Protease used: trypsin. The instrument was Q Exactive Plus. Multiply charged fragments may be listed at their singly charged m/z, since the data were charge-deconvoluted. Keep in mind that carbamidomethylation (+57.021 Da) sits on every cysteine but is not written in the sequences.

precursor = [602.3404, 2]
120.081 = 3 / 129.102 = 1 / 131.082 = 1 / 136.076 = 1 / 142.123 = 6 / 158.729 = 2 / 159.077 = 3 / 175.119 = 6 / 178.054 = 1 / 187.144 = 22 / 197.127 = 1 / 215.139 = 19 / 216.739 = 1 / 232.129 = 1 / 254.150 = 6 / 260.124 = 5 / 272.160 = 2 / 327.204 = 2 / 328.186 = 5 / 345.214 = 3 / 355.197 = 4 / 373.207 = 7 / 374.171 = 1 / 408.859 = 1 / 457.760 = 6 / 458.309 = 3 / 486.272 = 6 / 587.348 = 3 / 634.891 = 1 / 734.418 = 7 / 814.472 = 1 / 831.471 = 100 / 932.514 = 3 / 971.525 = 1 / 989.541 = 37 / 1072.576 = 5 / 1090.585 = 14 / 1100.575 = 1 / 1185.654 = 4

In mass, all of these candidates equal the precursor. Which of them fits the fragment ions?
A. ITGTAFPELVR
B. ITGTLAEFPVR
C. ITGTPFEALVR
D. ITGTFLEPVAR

The answer is C.

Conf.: secure, 99%
Peak assignments: 175.119 [y1+] | 458.309 [y4+] | 587.348 [y5+] | 734.418 [y6+] | 831.471 [y7+] | 932.514 [y8+] | 989.541 [y9+] | 1090.585 [y10+] | 215.139 [b2+] | 272.160 [b3+] | 373.207 [b4+] | 457.760 [y8-H2O++] | 971.525 [y9-H2O+] | 486.272 [y9-H2O++] | 1072.576 [y10-H2O+] | 197.127 [b2-H2O+] | 254.150 [b3-H2O+] | 355.197 [b4-H2O+] | 187.144 [a2+] | 345.214 [a4+] | 131.082 [int(TG-CO)] | 159.077 [int(TG)] | 260.124 [int(TGT)] | 374.171 [int(PFE)] | 120.081 [imm F]